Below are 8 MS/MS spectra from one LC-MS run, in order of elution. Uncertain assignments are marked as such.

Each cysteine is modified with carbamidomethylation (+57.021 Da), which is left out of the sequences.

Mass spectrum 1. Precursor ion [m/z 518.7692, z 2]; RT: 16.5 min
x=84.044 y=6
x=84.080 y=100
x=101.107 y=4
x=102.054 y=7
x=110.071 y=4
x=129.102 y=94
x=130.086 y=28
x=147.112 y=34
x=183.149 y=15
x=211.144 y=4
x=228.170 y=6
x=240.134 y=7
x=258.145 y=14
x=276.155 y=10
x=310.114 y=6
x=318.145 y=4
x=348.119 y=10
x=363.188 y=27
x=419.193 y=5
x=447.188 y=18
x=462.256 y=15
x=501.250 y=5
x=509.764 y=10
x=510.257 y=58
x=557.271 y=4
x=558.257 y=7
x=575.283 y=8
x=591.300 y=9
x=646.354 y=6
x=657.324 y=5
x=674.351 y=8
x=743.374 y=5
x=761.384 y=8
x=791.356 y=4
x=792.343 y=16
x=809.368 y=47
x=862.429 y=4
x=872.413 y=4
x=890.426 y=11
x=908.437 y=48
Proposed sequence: not identified

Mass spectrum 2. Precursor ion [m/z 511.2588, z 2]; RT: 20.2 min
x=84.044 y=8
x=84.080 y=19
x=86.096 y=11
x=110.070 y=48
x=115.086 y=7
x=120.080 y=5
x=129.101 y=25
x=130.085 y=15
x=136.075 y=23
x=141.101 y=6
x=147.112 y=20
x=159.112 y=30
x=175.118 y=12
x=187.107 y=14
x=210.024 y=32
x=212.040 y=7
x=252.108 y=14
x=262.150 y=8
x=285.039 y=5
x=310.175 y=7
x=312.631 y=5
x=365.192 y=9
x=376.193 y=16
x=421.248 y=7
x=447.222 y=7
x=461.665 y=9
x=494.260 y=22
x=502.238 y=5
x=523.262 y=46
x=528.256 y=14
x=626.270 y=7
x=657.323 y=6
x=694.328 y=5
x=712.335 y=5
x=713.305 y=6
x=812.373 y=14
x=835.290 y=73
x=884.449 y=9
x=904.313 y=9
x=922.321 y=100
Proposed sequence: HNLYPSYK
Certainty: 0.99
Peak annotations: 84.08 immonium K-NH3, 86.10 immonium L/I, 110.07 immonium H, 129.10 y1-H2O, 130.09 y1-NH3, 136.08 immonium Y, 147.11 y1, 252.11 b2, 310.18 y2, 365.19 b3, 494.26 y4, 528.26 b4, 657.32 y5, 694.33 b6-H2O, 712.34 b6, 884.45 y7

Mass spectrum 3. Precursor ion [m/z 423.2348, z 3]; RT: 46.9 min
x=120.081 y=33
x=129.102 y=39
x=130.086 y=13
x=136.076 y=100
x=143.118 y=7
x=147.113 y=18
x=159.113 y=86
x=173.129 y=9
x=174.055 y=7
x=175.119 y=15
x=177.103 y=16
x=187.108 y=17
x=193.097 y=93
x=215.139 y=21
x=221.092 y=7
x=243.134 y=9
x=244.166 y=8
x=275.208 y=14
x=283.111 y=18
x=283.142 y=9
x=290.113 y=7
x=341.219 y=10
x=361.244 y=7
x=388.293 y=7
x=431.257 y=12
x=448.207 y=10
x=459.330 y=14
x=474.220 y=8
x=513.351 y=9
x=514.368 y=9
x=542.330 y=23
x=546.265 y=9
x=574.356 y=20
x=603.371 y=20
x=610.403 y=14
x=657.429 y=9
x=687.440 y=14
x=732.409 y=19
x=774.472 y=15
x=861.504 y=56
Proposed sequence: GYSVSSLDALKK
Certainty: 0.99
Peak annotations: 129.10 y1-H2O, 130.09 y1-NH3, 136.08 immonium Y, 147.11 y1, 159.11 int SV-CO, 187.11 int SV, 193.10 a2, 221.09 b2, 275.21 y2, 290.11 b3-H2O, 388.29 y3, 431.26 y8²⁺, 459.33 y4, 574.36 y5, 687.44 y6, 774.47 y7, 861.50 y8

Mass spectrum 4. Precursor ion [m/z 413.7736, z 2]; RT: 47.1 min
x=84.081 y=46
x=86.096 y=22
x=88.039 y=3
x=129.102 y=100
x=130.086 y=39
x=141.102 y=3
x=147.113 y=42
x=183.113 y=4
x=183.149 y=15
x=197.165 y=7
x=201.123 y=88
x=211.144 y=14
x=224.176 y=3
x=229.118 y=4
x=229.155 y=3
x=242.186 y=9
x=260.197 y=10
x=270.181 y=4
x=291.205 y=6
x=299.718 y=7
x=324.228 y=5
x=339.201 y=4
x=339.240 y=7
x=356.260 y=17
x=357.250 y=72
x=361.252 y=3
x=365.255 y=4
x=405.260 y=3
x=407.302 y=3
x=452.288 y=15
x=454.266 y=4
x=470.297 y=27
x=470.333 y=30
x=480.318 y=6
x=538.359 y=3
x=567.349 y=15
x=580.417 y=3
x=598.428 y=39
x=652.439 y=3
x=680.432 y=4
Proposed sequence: DLKLPLK
Certainty: 0.99
Peak annotations: 84.08 immonium K-NH3, 86.10 immonium L/I, 88.04 a1, 129.10 y1-H2O, 130.09 y1-NH3, 147.11 y1, 183.15 int LP-CO, 201.12 a2, 211.14 int LP, 229.12 b2, 242.19 y2-H2O, 260.20 y2, 291.21 y5-NH3²⁺, 299.72 y5²⁺, 324.23 int LPL, 339.20 b3-H2O, 339.24 y3-H2O, 356.26 y6²⁺, 357.25 y3, 405.26 precursor-NH3²⁺, 452.29 b4-H2O, 470.30 b4, 470.33 y4, 567.35 b5, 598.43 y5, 652.44 a6, 680.43 b6

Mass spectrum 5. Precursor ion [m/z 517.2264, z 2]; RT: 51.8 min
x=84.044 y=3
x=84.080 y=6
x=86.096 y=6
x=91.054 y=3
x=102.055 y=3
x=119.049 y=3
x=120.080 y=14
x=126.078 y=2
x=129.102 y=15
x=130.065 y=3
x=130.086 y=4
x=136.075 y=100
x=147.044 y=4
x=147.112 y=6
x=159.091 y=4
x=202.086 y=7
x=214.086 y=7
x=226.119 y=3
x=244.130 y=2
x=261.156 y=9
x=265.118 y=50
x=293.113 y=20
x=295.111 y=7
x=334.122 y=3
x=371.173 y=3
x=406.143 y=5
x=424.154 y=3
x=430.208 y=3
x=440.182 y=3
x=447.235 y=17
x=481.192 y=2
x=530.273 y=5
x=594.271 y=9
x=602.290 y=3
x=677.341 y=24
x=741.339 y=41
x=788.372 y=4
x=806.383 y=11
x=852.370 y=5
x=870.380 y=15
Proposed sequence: YEFM(+15.99)WNK
Certainty: 0.99
Peak annotations: 84.04 immonium E-H2O, 84.08 immonium K-NH3, 102.06 immonium E, 120.08 immonium F, 129.10 y1-H2O, 130.09 y1-NH3, 136.08 immonium Y, 147.11 y1, 159.09 immonium W, 244.13 y2-NH3, 261.16 y2, 265.12 a2, 293.11 b2, 295.11 int FM(+15.99), 334.12 int M(+15.99)W, 371.17 y5²⁺, 406.14 int EFM(+15.99)-H2O, 424.15 int EFM(+15.99), 430.21 y3-NH3, 440.18 b3, 447.24 y3, 481.19 int FM(+15.99)W, 530.27 y4-CH4SO, 594.27 y4, 677.34 y5-CH4SO, 741.34 y5, 806.38 y6-CH4SO, 852.37 y6-H2O, 870.38 y6

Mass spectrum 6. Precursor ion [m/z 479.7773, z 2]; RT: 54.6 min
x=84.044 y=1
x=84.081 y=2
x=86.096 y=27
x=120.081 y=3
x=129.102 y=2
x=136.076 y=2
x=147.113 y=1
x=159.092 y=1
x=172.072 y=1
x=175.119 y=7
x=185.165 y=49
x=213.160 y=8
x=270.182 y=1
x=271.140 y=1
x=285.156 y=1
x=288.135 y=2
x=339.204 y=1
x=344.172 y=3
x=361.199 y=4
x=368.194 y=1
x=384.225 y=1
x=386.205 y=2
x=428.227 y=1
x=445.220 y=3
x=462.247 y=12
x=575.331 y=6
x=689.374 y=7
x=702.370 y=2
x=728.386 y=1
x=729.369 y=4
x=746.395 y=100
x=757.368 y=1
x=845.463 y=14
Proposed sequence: LVGNITWR
Certainty: 0.99
Peak annotations: 86.10 immonium L/I, 159.09 immonium W, 172.07 int GN, 175.12 y1, 185.17 a2, 213.16 b2, 270.18 b3, 271.14 int VGN, 285.16 int GNI, 288.14 int TW, 344.17 y2-NH3, 361.20 y2, 384.23 b4, 386.21 int GNIT, 445.22 y3-NH3, 462.25 y3, 575.33 y4, 689.37 y5, 728.39 y6-H2O, 729.37 y6-NH3, 746.40 y6, 845.46 y7

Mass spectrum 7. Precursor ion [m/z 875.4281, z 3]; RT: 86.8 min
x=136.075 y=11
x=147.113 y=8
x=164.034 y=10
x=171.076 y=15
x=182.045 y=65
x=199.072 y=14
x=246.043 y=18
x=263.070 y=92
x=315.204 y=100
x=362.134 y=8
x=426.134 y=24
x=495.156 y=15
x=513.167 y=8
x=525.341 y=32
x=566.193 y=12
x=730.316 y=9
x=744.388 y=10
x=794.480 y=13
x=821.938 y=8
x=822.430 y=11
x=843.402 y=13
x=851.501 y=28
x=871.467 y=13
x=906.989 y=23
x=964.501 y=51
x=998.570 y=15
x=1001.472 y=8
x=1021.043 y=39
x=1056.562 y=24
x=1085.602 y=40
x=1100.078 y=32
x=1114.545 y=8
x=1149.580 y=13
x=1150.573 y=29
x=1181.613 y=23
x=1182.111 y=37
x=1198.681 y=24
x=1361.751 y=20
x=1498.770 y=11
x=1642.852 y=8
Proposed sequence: unassigned

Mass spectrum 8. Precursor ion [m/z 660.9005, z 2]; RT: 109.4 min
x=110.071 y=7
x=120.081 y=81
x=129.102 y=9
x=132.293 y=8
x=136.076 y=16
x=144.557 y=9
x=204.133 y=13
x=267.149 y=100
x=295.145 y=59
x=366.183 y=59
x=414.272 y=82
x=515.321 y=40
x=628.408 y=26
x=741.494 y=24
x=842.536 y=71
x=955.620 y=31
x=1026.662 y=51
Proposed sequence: FFAITLLTPLGK
Certainty: 0.99
Peak annotations: 120.08 immonium F, 129.10 y1-H2O, 204.13 y2, 267.15 a2, 295.15 b2, 366.18 b3, 414.27 y4, 515.32 y5, 628.41 y6, 741.49 y7, 842.54 y8, 955.62 y9, 1026.66 y10

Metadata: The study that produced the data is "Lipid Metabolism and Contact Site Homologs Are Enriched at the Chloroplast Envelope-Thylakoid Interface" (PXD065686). The sample is from Lathyrus oleraceus. The sample: material: chloroplast membrane fraction; extract: sucrose gradient membrane fraction, in-gel tryptic digest. The peptides come from proteins digested with trypsin. The instrument in this experiment was Orbitrap Eclipse.